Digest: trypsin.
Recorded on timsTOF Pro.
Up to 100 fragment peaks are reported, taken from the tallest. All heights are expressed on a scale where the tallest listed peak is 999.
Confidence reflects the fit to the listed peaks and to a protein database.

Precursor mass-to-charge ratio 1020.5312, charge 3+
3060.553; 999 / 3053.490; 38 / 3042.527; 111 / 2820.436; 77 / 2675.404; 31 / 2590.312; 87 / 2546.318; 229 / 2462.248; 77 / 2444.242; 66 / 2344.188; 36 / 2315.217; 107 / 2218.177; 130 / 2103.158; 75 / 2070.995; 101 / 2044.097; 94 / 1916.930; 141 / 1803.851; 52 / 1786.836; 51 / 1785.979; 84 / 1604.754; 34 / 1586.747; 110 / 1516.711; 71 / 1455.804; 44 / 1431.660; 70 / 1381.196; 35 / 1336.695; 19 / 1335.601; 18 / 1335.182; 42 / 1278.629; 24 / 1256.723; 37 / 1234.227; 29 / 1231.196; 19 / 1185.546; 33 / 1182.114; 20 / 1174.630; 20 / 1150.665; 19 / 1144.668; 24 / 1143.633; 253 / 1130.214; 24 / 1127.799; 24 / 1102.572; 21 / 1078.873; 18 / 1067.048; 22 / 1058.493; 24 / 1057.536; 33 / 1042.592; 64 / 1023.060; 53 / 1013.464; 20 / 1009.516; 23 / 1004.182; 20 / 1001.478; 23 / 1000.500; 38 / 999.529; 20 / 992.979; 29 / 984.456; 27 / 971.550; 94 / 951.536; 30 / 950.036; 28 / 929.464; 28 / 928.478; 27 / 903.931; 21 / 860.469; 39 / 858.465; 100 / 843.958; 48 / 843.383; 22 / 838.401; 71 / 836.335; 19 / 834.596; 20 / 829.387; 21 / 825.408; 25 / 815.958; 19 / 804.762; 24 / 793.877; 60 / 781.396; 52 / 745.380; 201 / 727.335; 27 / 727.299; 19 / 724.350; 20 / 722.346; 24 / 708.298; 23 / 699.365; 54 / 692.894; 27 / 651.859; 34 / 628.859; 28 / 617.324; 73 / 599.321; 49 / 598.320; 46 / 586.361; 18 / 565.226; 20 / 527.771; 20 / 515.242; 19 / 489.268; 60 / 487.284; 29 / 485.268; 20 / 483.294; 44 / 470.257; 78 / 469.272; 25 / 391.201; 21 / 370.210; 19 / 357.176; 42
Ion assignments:
- 489.268: y4
- 617.324: y5 +Q
- 745.380: y6 +Q
- 858.465: y7 +L
- 971.550: y8 +L
- 1042.592: y9 +A
- 1143.633: y10 +T
- 1256.723: y11 +I
- 628.859: y11++
- 692.894: y12++ +Q
- 1455.804: y13 +A
- 2462.248: y22
- 2590.312: y23 +Q
- 357.176: b3 +DLQ
- 470.257: b4 +I
- 598.320: b5 +Q
- 699.365: b6 +T
- 928.478: b8 +TQ
- 1604.754: b14
- 1803.851: b16 +AQ
- 1916.930: b17 +I
- 2315.217: b21
- 599.321: y5-H2O
- 1057.536: y19-H2O++
- 2344.188: y21-NH3
- 2444.242: y22-H2O
- 1185.546: b10-H2O
- 1516.711: b13-NH3
- 1586.747: b14-H2O
- 1786.836: b16-NH3
- 2070.995: b19-H2O
- 370.210: int. QIQ
- 469.272: int. LQQV
- 483.294: int. LQIQ
Putative peptide: DLQIQTTQQM[+15.9949]QTTAAQITALLQQVQDK (0.99)
Mods: oxidation on M10
Formula: C128H219N37O47S
Mass error: +3.7 ppm
Matched intensity: 41%
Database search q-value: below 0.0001
Precursor neutral mass: 3058.572 Da
Order not shown by the fragments: D1-Q3, T7-Q8, Q9-A14, V24-K27